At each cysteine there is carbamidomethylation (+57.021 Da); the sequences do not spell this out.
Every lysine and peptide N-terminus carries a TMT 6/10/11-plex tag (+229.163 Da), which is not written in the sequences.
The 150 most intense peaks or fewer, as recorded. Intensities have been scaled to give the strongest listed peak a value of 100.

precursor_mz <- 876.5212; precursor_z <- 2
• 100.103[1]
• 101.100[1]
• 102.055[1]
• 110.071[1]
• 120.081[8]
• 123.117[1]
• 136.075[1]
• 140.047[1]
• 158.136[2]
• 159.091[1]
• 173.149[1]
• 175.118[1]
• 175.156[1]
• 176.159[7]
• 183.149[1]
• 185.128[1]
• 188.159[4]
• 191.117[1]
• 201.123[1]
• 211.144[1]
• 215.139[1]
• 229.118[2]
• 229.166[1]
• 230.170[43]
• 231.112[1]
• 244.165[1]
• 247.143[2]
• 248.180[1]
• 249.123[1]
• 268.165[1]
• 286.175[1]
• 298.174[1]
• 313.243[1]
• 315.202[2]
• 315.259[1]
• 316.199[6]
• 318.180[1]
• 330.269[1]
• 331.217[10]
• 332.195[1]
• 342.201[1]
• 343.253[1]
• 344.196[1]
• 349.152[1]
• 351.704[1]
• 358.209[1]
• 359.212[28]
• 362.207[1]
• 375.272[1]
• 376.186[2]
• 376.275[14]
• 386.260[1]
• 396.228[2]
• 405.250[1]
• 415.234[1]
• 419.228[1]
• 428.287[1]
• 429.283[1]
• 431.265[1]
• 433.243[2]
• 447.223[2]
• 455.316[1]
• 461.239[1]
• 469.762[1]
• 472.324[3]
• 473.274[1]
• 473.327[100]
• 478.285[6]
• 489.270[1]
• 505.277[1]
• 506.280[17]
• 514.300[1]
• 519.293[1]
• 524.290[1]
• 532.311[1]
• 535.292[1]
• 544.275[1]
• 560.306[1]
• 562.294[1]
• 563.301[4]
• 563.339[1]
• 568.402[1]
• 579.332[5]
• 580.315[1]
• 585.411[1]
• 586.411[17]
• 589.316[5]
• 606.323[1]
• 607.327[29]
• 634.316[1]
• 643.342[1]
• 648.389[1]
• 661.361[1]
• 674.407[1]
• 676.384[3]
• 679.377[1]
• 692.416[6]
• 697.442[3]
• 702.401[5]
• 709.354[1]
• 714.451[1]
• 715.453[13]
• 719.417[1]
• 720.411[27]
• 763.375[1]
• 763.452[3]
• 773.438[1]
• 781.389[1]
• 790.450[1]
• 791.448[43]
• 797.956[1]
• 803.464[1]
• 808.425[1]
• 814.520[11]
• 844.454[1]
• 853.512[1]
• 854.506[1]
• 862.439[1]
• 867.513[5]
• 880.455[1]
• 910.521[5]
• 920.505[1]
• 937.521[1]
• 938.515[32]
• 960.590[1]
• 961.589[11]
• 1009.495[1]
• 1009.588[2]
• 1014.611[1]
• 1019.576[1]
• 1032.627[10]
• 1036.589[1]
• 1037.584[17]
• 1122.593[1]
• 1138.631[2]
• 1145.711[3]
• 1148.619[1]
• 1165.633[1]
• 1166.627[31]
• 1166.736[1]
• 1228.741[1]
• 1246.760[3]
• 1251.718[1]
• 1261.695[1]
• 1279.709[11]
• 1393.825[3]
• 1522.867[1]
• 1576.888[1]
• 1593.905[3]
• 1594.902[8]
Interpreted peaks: y1+ (376.275); y2+ (473.327); y3+ (586.411); y4+ (715.453); y5+ (814.520); y6+ (961.589); y7+ (1032.627); y8+ (1145.711); y9+ (1246.760); y10+ (1393.825); b1+ (359.212); b2+ (506.280); b3+ (607.327); b4+ (720.411); b5+ (791.448); b6+ (938.515); b7+ (1037.584); b8+ (1166.627); b9+ (1279.709); y2-H2O+ (455.316); y3-H2O+ (568.402); y4-H2O+ (697.442); y7-H2O+ (1014.611); y9-H2O+ (1228.741); b3-H2O+ (589.316); b4-H2O+ (702.401); b5-H2O+ (773.438); b6-H2O+ (920.505); b7-H2O+ (1019.576); b8-H2O+ (1148.619); b9-H2O+ (1261.695); a1+ (331.217); a2+ (478.285); a3+ (579.332); a4+ (692.416); a5+ (763.452); a6+ (910.521); a7+ (1009.588); a8+ (1138.631); a9+ (1251.718); precursor-H2O++ (867.513); internal LP-CO (183.149); internal LA (185.128); internal VE-CO (201.123); internal LP (211.144); internal TL (215.139); internal VE (229.118); internal FT-H2O (231.112); internal FV (247.143); internal FT (249.123); internal TLA-H2O (268.165); internal TLA (286.175); internal AFV (318.180); internal LAF (332.195); internal VEL (342.201); internal FTL-H2O (344.196); internal FTL (362.207); internal FVE (376.186); internal LAFV (431.265); internal FTLA (433.243); internal AFVE (447.223); internal FVEL (489.270); immonium E (102.055); immonium F (120.081); intact tag (230.170)
Possible sequences: {"EFTLAFVELPK": "very strong, 99%"}
PTMs: only the fixed ones; Chemical formula: C79[13C]8H136N14[15N]2O21; Theoretical neutral mass: 1751.0275 Da; Explained intensity: 86%; Backbone bonds with an ion: 10 of 10; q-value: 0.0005; Species: Nematostella vectensis; Observed mass: 1751.028 Da

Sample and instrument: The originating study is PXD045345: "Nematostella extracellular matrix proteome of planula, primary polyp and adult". organism=Nematostella vectensis. The sample was digested using trypsin. The peptides were measured on Q Exactive.